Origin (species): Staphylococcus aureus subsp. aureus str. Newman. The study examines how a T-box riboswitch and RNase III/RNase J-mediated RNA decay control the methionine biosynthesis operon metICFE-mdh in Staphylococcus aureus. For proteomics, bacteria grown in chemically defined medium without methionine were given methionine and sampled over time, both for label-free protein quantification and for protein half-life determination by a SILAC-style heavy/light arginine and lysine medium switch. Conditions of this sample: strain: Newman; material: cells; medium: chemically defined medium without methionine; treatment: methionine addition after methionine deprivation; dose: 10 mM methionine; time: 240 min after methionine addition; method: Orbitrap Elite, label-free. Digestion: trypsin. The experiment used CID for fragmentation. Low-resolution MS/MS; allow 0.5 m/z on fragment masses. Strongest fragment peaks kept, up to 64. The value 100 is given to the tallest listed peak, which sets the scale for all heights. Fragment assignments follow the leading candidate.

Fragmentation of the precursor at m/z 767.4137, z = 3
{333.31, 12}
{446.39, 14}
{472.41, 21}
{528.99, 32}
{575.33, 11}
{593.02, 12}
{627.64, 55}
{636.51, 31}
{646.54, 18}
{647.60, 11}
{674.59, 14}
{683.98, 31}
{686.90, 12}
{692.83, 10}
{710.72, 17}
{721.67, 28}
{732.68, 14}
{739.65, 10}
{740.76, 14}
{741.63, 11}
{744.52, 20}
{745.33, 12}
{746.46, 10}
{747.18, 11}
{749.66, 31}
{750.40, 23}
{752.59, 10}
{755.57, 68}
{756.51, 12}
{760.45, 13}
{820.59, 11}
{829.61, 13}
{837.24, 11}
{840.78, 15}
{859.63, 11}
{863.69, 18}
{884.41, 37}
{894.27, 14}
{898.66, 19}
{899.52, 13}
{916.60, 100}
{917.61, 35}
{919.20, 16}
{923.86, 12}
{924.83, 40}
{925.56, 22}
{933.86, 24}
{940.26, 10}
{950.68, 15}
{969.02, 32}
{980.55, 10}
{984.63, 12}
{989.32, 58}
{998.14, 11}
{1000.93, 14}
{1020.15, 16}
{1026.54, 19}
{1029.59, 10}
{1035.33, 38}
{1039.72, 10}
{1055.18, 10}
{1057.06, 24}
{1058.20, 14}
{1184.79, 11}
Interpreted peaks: y3+ 333.31, y4+ 446.39, y5+ 575.33, y6+ 646.54, y7+ 760.45, y8+ 859.63, y9+ 916.60, y10+ 1029.59, y18++ 933.86, y19++ 998.14, b6+ 744.52, b10+ 1184.79, b10++ 593.02, b11++ 636.51, b13++ 721.67, b16++ 863.69, b18++ 984.63, b19++ 1035.33, y9-H2O+ 898.66, b8-H2O+ 925.56, b11-H2O++ 627.64, b12-H2O++ 683.98, b9-NH3+ or y20-H2O++ 1039.72, b6+ isotope 745.33, y9-H2O+ isotope 899.52, y9+ isotope 917.61
Top candidate: (cam)-FTEPIVQALQSLGVNAELTGR [about even, 45%]; else FTE(cam)PIVQALQSLGVNAELTGR [less likely, 15%]
Same sequence; the site is what is uncertain.
Neutral mass: 2299.219 Da